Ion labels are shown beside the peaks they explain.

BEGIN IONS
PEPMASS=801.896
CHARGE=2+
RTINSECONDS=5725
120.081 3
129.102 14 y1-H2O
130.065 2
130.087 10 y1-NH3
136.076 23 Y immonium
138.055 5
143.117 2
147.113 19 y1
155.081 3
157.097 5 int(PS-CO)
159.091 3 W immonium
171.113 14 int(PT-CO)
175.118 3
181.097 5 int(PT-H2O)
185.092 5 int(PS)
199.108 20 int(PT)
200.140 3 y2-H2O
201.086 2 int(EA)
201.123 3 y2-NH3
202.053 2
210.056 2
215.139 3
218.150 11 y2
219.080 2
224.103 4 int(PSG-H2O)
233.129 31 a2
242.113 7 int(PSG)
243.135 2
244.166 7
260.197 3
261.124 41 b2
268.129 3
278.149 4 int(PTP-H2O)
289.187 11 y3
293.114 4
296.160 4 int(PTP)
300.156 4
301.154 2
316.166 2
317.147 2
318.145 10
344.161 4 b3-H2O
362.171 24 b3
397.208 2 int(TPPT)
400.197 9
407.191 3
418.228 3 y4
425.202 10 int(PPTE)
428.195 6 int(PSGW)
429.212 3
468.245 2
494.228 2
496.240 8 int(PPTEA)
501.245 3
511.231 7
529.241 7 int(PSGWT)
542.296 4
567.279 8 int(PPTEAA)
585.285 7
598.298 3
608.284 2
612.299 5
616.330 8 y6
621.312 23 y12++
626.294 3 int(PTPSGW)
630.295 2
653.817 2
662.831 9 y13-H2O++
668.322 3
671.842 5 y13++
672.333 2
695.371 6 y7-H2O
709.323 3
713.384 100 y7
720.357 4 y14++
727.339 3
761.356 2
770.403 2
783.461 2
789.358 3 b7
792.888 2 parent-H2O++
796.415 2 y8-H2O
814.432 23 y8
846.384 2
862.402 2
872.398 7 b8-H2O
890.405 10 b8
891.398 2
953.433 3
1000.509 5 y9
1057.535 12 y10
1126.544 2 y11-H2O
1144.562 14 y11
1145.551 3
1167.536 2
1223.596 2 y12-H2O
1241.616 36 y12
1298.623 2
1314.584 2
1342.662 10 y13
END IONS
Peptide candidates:
* YPTPSGWTPPTEAAK - confident, 99%
Theoretical neutral mass: 1601.7726 Da; From protein: Large ribosomal subunit protein mL49 (mrpl-49, Q21939); Neutral mass: 1601.777 Da; Order not fixed by the main ion series: P10-T11

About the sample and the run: The study covers Caenorhabditis elegans and Homo sapiens. The digest was prepared with trypsin. Fragmentation by HCD; spectra measured on Q Exactive HF.